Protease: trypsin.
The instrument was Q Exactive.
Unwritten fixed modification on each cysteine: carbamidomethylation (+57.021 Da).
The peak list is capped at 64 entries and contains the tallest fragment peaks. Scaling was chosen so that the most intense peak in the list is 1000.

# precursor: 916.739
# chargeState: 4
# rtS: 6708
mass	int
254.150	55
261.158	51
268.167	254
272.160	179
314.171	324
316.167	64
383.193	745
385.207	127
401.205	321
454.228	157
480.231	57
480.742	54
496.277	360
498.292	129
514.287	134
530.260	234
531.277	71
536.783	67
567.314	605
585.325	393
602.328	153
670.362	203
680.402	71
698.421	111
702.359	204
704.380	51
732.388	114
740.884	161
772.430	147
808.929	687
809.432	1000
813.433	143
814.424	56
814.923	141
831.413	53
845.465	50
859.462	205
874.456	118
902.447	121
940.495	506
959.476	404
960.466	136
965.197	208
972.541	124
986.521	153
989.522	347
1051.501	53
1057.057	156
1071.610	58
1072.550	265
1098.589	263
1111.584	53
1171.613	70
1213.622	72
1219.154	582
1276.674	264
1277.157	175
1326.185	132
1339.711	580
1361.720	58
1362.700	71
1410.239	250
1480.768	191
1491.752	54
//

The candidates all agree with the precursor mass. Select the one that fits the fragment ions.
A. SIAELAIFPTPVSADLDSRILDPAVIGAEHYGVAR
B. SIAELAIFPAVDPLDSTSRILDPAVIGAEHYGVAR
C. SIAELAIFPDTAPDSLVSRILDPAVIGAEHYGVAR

Choice B (SIAELAIFPAVDPLDSTSRILDPAVIGAEHYGVAR). Matches (b and y ions) = 21 for A, 23 for B and 20 for C.

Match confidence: 0.99
Peak identities: b3-H2O 254.15, int. IF 261.16, int. PAV 268.17, b3 272.16, int. IAE 314.17, int. FPA 316.17, b4-H2O 383.19, int. AELA 385.21, b4 401.21, y9++ 480.23, b5-H2O 496.28, b5 514.29, y10++ 536.78, b6-H2O 567.31, b6 585.33, y13++ 670.36, b7-H2O 680.40, b7 698.42, y6 702.36, y7 831.41, b8 845.47, y8 902.45, y27+++ 940.50, y9 959.48, y28+++ 989.52, y10 1072.55, y11 1171.61, y23++ 1219.15, y24++ 1276.67, y25++ 1326.19, y13 1339.71, y26++ 1361.72, y27++ 1410.24